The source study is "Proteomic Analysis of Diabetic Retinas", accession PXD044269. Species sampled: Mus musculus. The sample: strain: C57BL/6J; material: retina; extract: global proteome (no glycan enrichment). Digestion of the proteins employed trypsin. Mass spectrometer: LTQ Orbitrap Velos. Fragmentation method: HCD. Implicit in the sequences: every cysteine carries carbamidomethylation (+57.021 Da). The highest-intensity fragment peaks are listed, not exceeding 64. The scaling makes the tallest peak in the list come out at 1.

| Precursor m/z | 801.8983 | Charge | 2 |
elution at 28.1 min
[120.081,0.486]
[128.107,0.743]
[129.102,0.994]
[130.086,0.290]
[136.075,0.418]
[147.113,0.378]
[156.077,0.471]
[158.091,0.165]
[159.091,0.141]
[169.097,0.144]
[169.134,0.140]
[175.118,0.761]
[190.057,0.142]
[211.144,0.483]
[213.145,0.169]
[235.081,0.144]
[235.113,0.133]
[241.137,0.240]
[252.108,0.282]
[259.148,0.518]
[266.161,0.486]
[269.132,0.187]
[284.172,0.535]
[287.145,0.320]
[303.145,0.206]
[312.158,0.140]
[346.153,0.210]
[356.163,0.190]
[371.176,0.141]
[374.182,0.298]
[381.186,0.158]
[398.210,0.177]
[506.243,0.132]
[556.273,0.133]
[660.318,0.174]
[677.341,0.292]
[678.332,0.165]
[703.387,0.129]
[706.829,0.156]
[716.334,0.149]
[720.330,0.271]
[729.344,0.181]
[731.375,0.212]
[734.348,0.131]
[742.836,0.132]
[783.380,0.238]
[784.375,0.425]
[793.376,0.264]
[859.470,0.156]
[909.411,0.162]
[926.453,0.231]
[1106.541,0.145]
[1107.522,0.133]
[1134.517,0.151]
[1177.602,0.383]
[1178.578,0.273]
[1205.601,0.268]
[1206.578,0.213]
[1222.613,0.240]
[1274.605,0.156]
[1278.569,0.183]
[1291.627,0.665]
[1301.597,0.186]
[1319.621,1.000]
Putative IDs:
* (+26)-LM(ox)SFRPICSANHK (90%)
Modifications: an acetaldehyde adduct on the N-terminus and oxidation on M2
Share of listed intensity explained: 49%
Backbone bonds with an ion: 7 of 12
Species: Mus musculus
Peaks accounted for:
[120.081,0.486] immonium F
[128.107,0.743] unassigned
[129.102,0.994] y1-H2O
[130.086,0.290] y1-NH3
[136.075,0.418] unassigned
[147.113,0.378] y1
[156.077,0.471] unassigned
[158.091,0.165] unassigned
[159.091,0.141] unassigned
[169.097,0.144] unassigned
[169.134,0.140] unassigned
[175.118,0.761] unassigned
[190.057,0.142] unassigned
[211.144,0.483] unassigned
[213.145,0.169] unassigned
[235.081,0.144] unassigned
[235.113,0.133] unassigned
[241.137,0.240] unassigned
[252.108,0.282] unassigned
[259.148,0.518] a2
[266.161,0.486] y2-H2O
[269.132,0.187] b2-H2O
[284.172,0.535] y2
[287.145,0.320] b2
[303.145,0.206] unassigned
[312.158,0.140] unassigned
[346.153,0.210] unassigned
[356.163,0.190] b3-H2O
[371.176,0.141] int. PIC
[374.182,0.298] b3
[381.186,0.158] y3-NH3
[398.210,0.177] y3
[506.243,0.132] unassigned
[556.273,0.133] y5
[660.318,0.174] b11++
[677.341,0.292] b5
[678.332,0.165] unassigned
[703.387,0.129] unassigned
[706.829,0.156] unassigned
[716.334,0.149] unassigned
[720.330,0.271] b12-NH3++
[729.344,0.181] unassigned
[731.375,0.212] unassigned
[734.348,0.131] unassigned
[742.836,0.132] unassigned
[783.380,0.238] unassigned
[784.375,0.425] unassigned
[793.376,0.264] precursor-NH3++
[859.470,0.156] unassigned
[909.411,0.162] y8-NH3
[926.453,0.231] y8
[1106.541,0.145] unassigned
[1107.522,0.133] unassigned
[1134.517,0.151] unassigned
[1177.602,0.383] unassigned
[1178.578,0.273] unassigned
[1205.601,0.268] b10
[1206.578,0.213] unassigned
[1222.613,0.240] unassigned
[1274.605,0.156] unassigned
[1278.569,0.183] unassigned
[1291.627,0.665] a11
[1301.597,0.186] b11-H2O
[1319.621,1.000] b11